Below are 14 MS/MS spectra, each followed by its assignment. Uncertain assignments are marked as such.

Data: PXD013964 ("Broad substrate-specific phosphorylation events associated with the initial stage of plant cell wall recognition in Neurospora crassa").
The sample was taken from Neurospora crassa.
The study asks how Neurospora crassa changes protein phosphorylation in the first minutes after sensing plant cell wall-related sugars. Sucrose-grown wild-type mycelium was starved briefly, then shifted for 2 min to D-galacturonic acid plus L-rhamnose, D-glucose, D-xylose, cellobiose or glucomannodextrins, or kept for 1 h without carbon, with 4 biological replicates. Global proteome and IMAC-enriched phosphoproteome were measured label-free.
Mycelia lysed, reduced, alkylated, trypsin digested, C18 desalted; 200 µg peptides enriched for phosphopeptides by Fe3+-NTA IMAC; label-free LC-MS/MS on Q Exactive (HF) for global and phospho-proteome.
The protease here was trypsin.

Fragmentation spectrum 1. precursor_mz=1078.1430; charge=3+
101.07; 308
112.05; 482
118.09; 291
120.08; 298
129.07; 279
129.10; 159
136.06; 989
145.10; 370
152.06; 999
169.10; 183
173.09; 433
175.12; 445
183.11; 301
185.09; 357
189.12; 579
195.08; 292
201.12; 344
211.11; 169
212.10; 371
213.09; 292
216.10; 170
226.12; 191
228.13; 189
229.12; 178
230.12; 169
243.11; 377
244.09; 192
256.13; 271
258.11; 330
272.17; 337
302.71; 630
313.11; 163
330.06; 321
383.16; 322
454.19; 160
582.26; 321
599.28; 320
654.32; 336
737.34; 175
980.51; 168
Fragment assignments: 101.07 [imm Q], 118.09 [y1], 189.12 [y2], 201.12 [a2], 211.11 [b2-H2O], 229.12 [b2], 383.16 [b4-H2O], 454.19 [b5-H2O], 654.32 [b7-H2O]
Sequence: EVDGASLTGTETNTTGNESAVGANQEVQT[+79.9663]TAV at M+1, probability 0.35 or EVDGASLTGTETNTTGNESAVGANQEVQTT[+79.9663]AV at M+1, probability 0.05 or EVDGASLTGTETNTTGNES[+79.9663]AVGANQEVQTTAV at M+1, probability 0.05
The doubt is over which residue is modified.

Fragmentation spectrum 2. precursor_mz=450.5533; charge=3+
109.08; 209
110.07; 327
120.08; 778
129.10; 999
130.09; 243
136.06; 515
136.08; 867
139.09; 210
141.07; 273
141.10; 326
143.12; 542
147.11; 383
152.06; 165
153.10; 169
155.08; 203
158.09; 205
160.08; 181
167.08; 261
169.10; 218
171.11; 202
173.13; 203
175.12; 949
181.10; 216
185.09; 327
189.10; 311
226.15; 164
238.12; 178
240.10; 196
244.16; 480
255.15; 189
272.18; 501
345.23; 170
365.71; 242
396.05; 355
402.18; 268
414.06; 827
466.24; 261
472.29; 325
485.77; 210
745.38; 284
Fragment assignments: 158.09 [y1-NH3], 175.12 [y1], 185.09 [b2-H3PO4], 255.15 [y2-NH3], 272.18 [y2], 472.29 [y4], 485.77 [y9++], 745.38 [y7]
Sequence: TT[+79.9663]PPKGSESIPR, probability 0.80 or T[+79.9663]TPPKGSESIPR, probability 0.20
The doubt is over which residue is modified.

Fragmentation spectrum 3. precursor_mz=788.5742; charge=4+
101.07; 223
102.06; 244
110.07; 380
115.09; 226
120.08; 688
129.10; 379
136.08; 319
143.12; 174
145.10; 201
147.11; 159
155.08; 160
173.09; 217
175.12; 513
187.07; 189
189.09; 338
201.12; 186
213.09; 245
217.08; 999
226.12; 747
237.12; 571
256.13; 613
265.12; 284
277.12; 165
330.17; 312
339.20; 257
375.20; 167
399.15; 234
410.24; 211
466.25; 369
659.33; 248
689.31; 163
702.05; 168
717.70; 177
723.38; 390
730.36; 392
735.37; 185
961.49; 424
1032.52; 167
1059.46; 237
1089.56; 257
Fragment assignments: 102.06 [imm E], 110.07 [imm H], 120.08 [imm F], 145.10 [a2], 155.08 [b2-H2O], 173.09 [b2], 175.12 [y1], 256.13 [b3-H2O], 330.17 [y5++], 659.33 [y5], 689.31 [y13++], 730.36 [y6]
Sequence: TATFPDADEAGGES[+79.9663]TTAAHSGGGHDAPNWSR at M+1, probability 0.20 or TATFPDADEAGGEST[+79.9663]TAAHSGGGHDAPNWSR at M+1, probability 0.15 or TATFPDADEAGGESTT[+79.9663]AAHSGGGHDAPNWSR at M+1, probability 0.10 or TAT[+79.9663]FPDADEAGGESTTAAHSGGGHDAPNWSR at M+1, probability 0.10
The doubt is over which residue is modified.

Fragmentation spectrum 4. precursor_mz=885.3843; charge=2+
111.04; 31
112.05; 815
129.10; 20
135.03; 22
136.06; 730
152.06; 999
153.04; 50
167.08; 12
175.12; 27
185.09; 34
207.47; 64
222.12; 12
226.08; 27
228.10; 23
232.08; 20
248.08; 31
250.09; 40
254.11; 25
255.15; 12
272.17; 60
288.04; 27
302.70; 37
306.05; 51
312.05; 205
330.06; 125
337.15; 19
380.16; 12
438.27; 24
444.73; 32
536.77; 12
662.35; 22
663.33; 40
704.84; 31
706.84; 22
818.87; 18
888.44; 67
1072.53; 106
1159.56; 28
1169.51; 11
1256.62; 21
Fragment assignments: 175.12 [y1], 228.10 [b3-H2O], 255.15 [y2-NH3], 272.17 [y2], 444.73 [y8++], 536.77 [y10++], 662.35 [y6], 663.33 [y13-H3PO4++], 888.44 [y8], 1072.53 [y10], 1159.56 [y11], 1256.62 [y12]
Sequence: ASSTS[+79.9663]PSPSPESTTTPR, probability 0.85
Modifications: phosphorylation on S5
Intensity explained: 11%
Cleavage: one end was not made by the enzyme

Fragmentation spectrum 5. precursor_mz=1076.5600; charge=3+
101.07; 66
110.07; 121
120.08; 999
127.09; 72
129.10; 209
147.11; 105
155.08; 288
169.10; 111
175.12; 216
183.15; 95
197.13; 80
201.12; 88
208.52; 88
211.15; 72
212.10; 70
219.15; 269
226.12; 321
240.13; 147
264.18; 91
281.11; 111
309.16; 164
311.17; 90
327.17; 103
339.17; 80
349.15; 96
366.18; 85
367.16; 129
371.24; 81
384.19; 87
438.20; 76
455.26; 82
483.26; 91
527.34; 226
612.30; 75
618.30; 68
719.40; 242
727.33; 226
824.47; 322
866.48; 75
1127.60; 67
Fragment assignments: 120.08 [imm F], 127.09 [int PG-CO], 155.08 [int PG], 175.12 [y1], 183.15 [int PL-CO], 197.13 [int VP], 201.12 [int SL], 211.15 [int PL], 212.10 [int GGP], 219.15 [a2], 226.12 [int PGA], 264.18 [y4++], 311.17 [int GGPV], 327.17 [int PGAT], 371.24 [y3], 384.19 [int PGATG], 483.26 [int PGATGV], 527.34 [y4], 719.40 [y14++], 824.47 [y16++]
Sequence: FVPGATGVEDPLTLT[+79.9663]PIPSGGPVSLTDRPVR at M+2, probability 0.40 or FVPGAT[+79.9663]GVEDPLTLTPIPSGGPVSLTDRPVR at M+2, probability 0.10 or FVPGATGVEDPLT[+79.9663]LTPIPSGGPVSLTDRPVR at M+2, probability 0.10
The doubt is over which residue is modified.

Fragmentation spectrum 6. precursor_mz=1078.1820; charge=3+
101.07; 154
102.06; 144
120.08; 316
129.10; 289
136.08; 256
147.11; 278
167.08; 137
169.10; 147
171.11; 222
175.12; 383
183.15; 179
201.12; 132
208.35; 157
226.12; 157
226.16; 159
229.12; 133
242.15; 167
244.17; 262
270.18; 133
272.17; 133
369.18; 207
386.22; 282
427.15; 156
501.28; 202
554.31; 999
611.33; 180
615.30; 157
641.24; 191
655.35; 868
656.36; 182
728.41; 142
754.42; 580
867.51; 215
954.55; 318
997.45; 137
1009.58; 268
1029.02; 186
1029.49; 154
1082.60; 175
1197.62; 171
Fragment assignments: 101.07 [imm Q], 102.06 [imm E], 136.08 [imm Y], 169.10 [int PA], 171.11 [b2], 175.12 [y1], 201.12 [int SL], 229.12 [int VE], 242.15 [int LQ], 270.18 [b3], 386.22 [y3], 554.31 [y5], 615.30 [b6], 655.35 [y6], 754.42 [y7], 867.51 [y8], 954.55 [y9], 1082.60 [y11], 1197.62 [y12]
Sequence: GIVEDTPAS[+79.9663]PTLGPSYLQEDGASLVTPAPNR, probability 0.60 or GIVEDTPASPTLGPS[+79.9663]YLQEDGASLVTPAPNR, probability 0.10 or GIVEDTPASPTLGPSY[+79.9663]LQEDGASLVTPAPNR, probability 0.05 or GIVEDTPASPT[+79.9663]LGPSYLQEDGASLVTPAPNR, probability 0.05
The doubt is over which residue is modified.

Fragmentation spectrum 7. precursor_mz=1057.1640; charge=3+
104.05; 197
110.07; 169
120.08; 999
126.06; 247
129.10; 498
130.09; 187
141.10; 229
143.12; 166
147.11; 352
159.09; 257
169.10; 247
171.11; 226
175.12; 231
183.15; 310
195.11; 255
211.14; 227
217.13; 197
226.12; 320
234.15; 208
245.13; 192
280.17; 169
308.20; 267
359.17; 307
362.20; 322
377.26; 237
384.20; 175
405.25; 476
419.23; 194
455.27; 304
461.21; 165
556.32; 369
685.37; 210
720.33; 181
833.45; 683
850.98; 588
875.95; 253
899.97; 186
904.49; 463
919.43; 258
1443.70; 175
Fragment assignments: 120.08 [imm F], 129.10 [y1-H2O], 130.09 [y1-NH3], 147.11 [y1], 159.09 [imm W], 226.12 [b3], 234.15 [y2], 308.20 [int PPL], 405.25 [int PPPL], 419.23 [y4], 720.33 [y6], 875.95 [y16++], 919.43 [y8], 1443.70 [y13]
Sequence: AGPAS[+79.9663]PGNDGPTFAPPPLPAGWIAQWDNASK at M+2, probability 0.75 or AGPASPGNDGPT[+79.9663]FAPPPLPAGWIAQWDNASK at M+2, probability 0.10
The doubt is over which residue is modified.

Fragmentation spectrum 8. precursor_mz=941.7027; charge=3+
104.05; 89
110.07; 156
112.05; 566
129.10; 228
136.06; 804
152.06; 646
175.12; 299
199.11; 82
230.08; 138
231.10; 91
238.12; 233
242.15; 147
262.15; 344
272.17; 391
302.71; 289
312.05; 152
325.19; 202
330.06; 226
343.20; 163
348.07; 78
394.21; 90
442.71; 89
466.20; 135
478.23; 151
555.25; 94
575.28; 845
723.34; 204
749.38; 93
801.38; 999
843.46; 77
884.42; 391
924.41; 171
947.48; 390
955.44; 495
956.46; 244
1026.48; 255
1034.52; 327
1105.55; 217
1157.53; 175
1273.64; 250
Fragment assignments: 104.05 [imm M], 110.07 [imm H], 175.12 [y1], 230.08 [int DN], 231.10 [int TE], 262.15 [y2], 442.71 [y8-H3PO4++], 466.20 [b5-H2O], 478.23 [y4], 555.25 [b6], 575.28 [y5], 723.34 [b8-H2O], 801.38 [y7], 884.42 [y8-H3PO4], 955.44 [y9-H3PO4], 1026.48 [y10-H3PO4], 1157.53 [y11-H3PO4]
Sequence: SSHTAASVTEDNDAT[+79.9663]MAAT[+79.9663]PEPSESR at M+1, probability 0.30 or SSHTAAS[+79.9663]VTEDNDATMAAT[+79.9663]PEPSESR at M+1, probability 0.25 or SSHTAASVT[+79.9663]EDNDATMAAT[+79.9663]PEPSESR at M+1, probability 0.10 or S[+79.9663]SHTAASVTEDNDATMAAT[+79.9663]PEPSESR at M+1, probability 0.10
The doubt is over which residue is modified.

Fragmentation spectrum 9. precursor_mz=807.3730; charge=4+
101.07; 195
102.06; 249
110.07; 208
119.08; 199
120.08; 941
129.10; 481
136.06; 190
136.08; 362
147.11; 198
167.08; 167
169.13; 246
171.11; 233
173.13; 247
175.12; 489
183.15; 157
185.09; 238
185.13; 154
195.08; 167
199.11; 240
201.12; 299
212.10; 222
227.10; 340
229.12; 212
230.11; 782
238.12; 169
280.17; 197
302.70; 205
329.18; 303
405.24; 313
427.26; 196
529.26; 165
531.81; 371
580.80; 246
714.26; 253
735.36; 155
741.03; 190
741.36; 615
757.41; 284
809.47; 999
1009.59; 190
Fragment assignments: 101.07 [imm Q], 102.06 [imm E], 110.07 [imm H], 175.12 [y1], 212.10 [b2-H2O], 230.11 [b2], 329.18 [b3], 405.24 [y7++], 529.26 [b5], 531.81 [y10-H2O++], 809.47 [y7], 1009.59 [y9]
Sequence: TQVAEPEEGADDPVT[+79.9663]PTEQAASLPSLSLHR at M+1, probability 0.40 or TQVAEPEEGADDPVTPT[+79.9663]EQ[+0.9840]AASLPSLSLHR, probability 0.10 or TQVAEPEEGADDPVTPTEQAAS[+79.9663]LPSLSLHR at M+1, probability 0.05 or TQVAEPEEGADDPVTPT[+79.9663]EQAASLPSLSLHR at M+1, probability 0.05

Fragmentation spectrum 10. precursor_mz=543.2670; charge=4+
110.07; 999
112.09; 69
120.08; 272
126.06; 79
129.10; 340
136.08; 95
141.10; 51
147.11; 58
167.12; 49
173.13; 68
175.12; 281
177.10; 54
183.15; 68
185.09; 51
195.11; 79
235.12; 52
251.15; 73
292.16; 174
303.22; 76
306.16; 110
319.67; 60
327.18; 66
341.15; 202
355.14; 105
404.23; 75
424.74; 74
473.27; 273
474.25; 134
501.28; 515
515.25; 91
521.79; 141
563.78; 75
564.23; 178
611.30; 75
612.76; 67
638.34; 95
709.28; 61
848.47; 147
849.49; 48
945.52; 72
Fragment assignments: 110.07 [imm H], 112.09 [imm R-NH3], 120.08 [imm F], 167.12 [int PP-CO], 175.12 [y1], 185.09 [int PS], 195.11 [int PP], 235.12 [int HP], 251.15 [y5++], 306.16 [b5-H3PO4++], 319.67 [y6++], 327.18 [b3-H3PO4], 355.14 [b5++], 404.23 [y4], 424.74 [y8++], 473.27 [y9++], 474.25 [b4-H3PO4], 501.28 [y5], 515.25 [b9-H3PO4++], 521.79 [y10++], 563.78 [b10-H3PO4++], 564.23 [b9++], 611.30 [b5-H3PO4], 612.76 [b10++], 638.34 [y6], 709.28 [b5], 848.47 [y8], 945.52 [y9]
Sequence: S[+79.9663]RTFHVGFDPPPLHPSAAR at M+1, probability 0.55 or SRT[+79.9663]FHVGFDPPPLHPSAAR at M+1, probability 0.45
The doubt is over which residue is modified.

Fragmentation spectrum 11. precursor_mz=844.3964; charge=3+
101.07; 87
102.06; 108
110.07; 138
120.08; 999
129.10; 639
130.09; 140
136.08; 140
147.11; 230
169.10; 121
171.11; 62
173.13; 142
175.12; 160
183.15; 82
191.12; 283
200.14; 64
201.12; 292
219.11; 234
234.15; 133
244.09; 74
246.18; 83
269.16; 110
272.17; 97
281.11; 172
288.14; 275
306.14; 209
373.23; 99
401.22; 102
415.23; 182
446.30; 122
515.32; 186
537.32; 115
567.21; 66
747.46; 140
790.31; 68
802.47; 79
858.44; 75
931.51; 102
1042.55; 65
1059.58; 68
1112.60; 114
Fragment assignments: 110.07 [imm H], 120.08 [imm F], 129.10 [y1-H2O], 130.09 [y1-NH3], 147.11 [y1], 169.10 [int PA], 191.12 [a2], 201.12 [y4-NH3++], 219.11 [b2], 234.15 [y2], 244.09 [int DAG], 288.14 [b3-H2O], 306.14 [b3], 401.22 [b4-H2O], 515.32 [y5], 1112.60 [y12]
Sequence: AFSLLADAGDHPGS[+79.9663]PPSASASPALSK, probability 0.75 or AFSLLADAGDHPGSPPSASAS[+79.9663]PALSK, probability 0.10
The doubt is over which residue is modified.

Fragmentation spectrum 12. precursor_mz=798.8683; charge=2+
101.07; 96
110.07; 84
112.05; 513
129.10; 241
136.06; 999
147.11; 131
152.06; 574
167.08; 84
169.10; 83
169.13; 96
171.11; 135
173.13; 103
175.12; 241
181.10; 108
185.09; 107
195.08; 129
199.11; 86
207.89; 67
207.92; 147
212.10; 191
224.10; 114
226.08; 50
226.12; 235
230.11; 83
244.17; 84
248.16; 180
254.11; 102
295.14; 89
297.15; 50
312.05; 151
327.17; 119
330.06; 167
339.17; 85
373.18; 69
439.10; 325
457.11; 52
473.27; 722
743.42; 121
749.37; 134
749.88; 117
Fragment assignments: 101.07 [imm Q], 129.10 [y1-H2O], 147.11 [y1], 195.08 [b2-NH3], 212.10 [b2], 248.16 [y2], 295.14 [b3-H2O], 327.17 [int PQT], 473.27 [y4], 749.37 [p-H3PO4++]
Sequence: NPTAS[+79.9663]TAETAVPQTK at M+1, probability 0.30 or NPTAST[+79.9663]AETAVPQTK at M+1, probability 0.15 or NPTASTAET[+79.9663]AVPQTK at M+1, probability 0.15 or NPT[+79.9663]ASTAETAVPQTK at M+1, probability 0.10
The doubt is over which residue is modified.

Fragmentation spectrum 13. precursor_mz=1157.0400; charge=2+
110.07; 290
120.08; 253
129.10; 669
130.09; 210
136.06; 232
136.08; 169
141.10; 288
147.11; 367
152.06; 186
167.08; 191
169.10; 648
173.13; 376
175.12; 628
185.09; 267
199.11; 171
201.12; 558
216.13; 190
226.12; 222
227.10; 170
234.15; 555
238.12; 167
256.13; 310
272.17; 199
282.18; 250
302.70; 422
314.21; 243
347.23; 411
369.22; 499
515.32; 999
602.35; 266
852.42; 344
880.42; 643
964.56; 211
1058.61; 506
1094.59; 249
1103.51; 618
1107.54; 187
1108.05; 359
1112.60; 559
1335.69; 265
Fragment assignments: 110.07 [imm H], 129.10 [y1-H2O], 130.09 [y1-NH3], 141.10 [int PA-CO], 147.11 [y1], 167.08 [int PS-H2O], 169.10 [int PA], 173.13 [a2], 185.09 [int PS], 201.12 [b2], 216.13 [y2-H2O], 234.15 [y2], 238.12 [int PSA-H2O], 256.13 [int PSA], 282.18 [int PAL], 314.21 [b3], 347.23 [y3], 515.32 [y5], 602.35 [y6], 852.42 [a9], 880.42 [b9], 1094.59 [y12-H2O], 1103.51 [b12-H3PO4], 1108.05 [p-H3PO4++], 1112.60 [y12], 1335.69 [y15-H3PO4]
Sequence: SLLADAGDHPGS[+79.9663]PPSASASPALSK, probability 0.90
Modifications: phosphorylation on S12
Intensity explained: 72%
Cleavage: one end was not made by the enzyme

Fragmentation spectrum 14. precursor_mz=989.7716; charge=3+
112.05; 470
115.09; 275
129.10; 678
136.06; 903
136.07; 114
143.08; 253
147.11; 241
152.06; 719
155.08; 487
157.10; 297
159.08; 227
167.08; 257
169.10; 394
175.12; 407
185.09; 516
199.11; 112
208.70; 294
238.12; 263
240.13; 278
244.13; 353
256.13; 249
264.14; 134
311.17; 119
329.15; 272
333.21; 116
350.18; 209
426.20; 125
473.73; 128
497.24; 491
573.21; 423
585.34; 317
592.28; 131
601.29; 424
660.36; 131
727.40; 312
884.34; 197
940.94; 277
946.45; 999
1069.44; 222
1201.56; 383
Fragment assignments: 115.09 [a2], 129.10 [y1-H2O], 143.08 [b2], 147.11 [y1], 238.12 [int PGT-H2O], 244.13 [y2-H2O], 256.13 [int PGT], 329.15 [b4], 426.20 [b5], 473.73 [y10++], 497.24 [b6], 592.28 [y13-H2O++], 601.29 [y13++], 940.94 [y20-H3PO4++], 946.45 [y10], 1201.56 [y13]
Sequence: AAADPAPPSPNPMTPS[+79.9663]PSPGTPGSSTTGPDK, probability 0.40 or AAADPAPPSPNPMTPSPS[+79.9663]PGTPGSSTTGPDK, probability 0.20 or AAADPAPPSPNPMT[+79.9663]PSPSPGTPGSSTTGPDK, probability 0.20 or AAADPAPPS[+79.9663]PNPMTPSPSPGTPGSSTTGPDK, probability 0.10
The doubt is over which residue is modified.